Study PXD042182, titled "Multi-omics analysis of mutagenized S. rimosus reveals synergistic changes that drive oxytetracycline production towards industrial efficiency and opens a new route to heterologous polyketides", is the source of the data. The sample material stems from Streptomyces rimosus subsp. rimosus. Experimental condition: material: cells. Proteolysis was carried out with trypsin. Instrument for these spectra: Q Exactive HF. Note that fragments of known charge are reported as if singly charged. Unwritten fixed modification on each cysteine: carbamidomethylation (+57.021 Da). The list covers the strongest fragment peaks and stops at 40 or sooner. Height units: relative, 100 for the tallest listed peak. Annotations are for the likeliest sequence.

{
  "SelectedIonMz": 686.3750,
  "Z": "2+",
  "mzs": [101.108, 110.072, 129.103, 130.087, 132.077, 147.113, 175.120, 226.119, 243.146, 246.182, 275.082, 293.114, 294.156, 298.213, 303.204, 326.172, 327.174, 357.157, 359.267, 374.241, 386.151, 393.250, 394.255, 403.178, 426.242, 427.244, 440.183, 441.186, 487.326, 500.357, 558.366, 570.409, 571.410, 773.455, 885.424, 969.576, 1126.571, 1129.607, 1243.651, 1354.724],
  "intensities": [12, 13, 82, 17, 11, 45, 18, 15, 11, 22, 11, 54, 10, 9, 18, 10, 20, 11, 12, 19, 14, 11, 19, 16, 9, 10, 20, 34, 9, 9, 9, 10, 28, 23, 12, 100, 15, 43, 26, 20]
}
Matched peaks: y_1 (147.113), y_2 (246.182), y_3 (303.204), y_4 (374.241), y_5 (487.326), y_6 (558.366), y_8 (773.455), y_10 (969.576), y_11 (1129.607), y_12 (1243.651), b_2 (243.146), b_3 (403.178), b_8 (885.424), b_11 (1126.571), y_1-H2O (129.103), y_1-NH3 (130.087), b_2-NH3 (226.119), b_3-NH3 (386.151), a_1 (101.108), internal-NC (275.082), internal-CPV (357.157)
Leading candidate: KNCPVSQALAGVK
Conf.: confident, 99%
Chemical formula: C58H102N18O18S | Theoretical neutral mass: 1370.7340 Da | Explained intensity: 62% | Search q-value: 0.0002 | Source protein: Peroxiredoxin OsmC (osmC, A0ABY3Z6D7) | Protein positions: 121-133 | Precursor neutral mass: 1370.735 Da